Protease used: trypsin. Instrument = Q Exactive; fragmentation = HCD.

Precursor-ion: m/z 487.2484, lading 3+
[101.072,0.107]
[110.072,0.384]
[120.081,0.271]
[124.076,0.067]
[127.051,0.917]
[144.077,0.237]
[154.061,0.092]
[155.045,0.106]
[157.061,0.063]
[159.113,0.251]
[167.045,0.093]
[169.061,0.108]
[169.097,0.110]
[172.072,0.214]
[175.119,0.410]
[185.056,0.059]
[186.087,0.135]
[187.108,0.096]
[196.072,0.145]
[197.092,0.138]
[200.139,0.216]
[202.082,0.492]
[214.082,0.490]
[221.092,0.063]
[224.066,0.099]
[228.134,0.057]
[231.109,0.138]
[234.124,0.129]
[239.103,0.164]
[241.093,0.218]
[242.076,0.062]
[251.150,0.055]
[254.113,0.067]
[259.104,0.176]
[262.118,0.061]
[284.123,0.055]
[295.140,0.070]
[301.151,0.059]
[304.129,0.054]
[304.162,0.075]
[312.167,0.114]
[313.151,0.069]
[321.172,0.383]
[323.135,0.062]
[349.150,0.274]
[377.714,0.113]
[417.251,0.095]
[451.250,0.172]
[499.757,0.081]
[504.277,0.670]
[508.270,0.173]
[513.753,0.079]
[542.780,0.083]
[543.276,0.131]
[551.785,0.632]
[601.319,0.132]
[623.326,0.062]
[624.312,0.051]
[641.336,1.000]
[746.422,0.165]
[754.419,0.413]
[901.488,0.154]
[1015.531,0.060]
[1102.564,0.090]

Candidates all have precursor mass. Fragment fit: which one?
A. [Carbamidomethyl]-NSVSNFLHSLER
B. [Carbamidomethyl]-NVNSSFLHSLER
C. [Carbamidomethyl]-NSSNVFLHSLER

A, i.e. [Carbamidomethyl]-NSVSNFLHSLER. Matches among the b and y ions: 16 for A, 11 for B and 13 for C.

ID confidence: probable, 90%
Ions assigned: 175.119 is y1, 304.162 is y2, 504.277 is y4, 641.336 is y5, 321.172 is y5^2+, 754.419 is y6, 377.714 is y6^2+, 901.488 is y7, 451.250 is y7^2+, 1015.531 is y8, 508.270 is y8^2+, 1102.564 is y9, 551.785 is y9^2+, 601.319 is y10^2+, 172.072 is b1, 259.104 is b2, 623.326 is y5-H2O, 624.312 is y5-NH3, 312.167 is y5-H2O^2+, 499.757 is y8-NH3^2+, 542.780 is y9-H2O^2+, 543.276 is y9-NH3^2+, 241.093 is b2-H2O, 242.076 is b2-NH3, 144.077 is a1, 231.109 is a2, 159.113 is int(SV-CO), 169.097 is int(SV-H2O), 187.108 is int(SV), 202.082 is int(SN), 234.124 is int(NF-CO), 251.150 is int(LH), 262.118 is int(NF), 301.151 is int(VSN), 349.150 is int(SNF), 110.072 is H immonium, 120.081 is F immonium